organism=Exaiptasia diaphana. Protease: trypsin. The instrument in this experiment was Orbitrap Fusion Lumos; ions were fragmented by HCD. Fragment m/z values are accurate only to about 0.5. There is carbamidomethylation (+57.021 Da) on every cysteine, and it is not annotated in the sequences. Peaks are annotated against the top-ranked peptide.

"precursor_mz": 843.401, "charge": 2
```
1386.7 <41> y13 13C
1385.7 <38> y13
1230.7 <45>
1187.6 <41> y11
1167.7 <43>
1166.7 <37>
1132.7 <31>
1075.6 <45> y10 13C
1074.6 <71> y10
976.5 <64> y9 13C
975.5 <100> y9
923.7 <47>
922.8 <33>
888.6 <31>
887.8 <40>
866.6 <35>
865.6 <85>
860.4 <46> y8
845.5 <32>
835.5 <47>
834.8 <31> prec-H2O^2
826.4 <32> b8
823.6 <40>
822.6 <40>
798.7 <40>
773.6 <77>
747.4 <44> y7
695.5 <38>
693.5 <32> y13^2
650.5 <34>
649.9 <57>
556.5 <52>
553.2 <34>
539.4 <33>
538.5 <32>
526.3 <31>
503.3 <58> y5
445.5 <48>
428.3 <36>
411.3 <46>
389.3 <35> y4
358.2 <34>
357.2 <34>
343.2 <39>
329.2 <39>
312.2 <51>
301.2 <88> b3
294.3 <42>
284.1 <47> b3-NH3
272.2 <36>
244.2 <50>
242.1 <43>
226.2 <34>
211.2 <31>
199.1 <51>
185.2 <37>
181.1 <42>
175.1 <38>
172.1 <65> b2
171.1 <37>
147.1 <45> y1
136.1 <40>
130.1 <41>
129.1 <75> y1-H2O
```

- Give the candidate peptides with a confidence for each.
  NGEPTLVDIEDNGNAK (99%)